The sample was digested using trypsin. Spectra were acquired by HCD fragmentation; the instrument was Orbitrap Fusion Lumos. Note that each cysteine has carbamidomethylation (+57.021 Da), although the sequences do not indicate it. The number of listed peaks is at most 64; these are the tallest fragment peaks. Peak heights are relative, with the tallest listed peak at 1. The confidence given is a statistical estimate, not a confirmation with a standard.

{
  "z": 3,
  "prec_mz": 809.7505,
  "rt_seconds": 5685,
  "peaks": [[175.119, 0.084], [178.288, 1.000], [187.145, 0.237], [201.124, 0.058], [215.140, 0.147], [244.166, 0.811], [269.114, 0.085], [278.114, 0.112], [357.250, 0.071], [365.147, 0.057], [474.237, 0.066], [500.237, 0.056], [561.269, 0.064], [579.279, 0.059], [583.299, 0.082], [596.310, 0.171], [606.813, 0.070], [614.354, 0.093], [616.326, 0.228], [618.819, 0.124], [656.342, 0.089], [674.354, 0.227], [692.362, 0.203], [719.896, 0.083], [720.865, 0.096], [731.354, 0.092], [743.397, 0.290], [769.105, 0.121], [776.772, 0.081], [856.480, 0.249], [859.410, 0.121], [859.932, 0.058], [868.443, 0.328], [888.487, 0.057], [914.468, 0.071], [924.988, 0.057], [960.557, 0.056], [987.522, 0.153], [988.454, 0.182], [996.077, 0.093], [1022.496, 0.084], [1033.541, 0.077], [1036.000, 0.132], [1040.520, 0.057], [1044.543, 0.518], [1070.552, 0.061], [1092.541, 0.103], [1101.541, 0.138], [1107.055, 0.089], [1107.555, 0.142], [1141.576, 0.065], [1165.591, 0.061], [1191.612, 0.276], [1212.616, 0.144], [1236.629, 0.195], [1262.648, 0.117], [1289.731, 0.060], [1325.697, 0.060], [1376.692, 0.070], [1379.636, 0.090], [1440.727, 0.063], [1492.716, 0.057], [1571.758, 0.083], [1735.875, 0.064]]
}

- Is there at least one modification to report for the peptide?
  No, there is none to report.

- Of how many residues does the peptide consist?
  Length: 21 residues.

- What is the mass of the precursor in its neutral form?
  M = (m/z − 1.00728) × 3 = 2426.230 Da.

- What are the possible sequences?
  TISYNLPVYNAFGMIEQEIPK
Confidence: high

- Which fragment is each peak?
  - a2, 187.145
- internal IS, 201.124
- b2, 215.140
- y2, 244.166
- internal YN, 278.114
- y3, 357.250
- internal SYN, 365.147
- internal PVYN, 474.237
- internal IEQE, 500.237
- b5-18, 561.269
- b5, 579.279
- y10^2, 596.310
- y5, 614.354
- b6-18, 674.354
- b6, 692.362
- y6, 743.397
- y7, 856.480
- y15-17^2, 859.932
- y15^2, 868.443
- b8, 888.487
- y16^2, 924.988
- y8, 987.522
- b9-18, 1033.541
- y9, 1044.543
- y19^2, 1107.055
- y19^2 iso1, 1107.555
- b10, 1165.591
- y10, 1191.612
- b11, 1236.629
- y11, 1262.648
- y12, 1376.692
- b13, 1440.727
- b14, 1571.758
- y15, 1735.875

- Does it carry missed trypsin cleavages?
  Zero.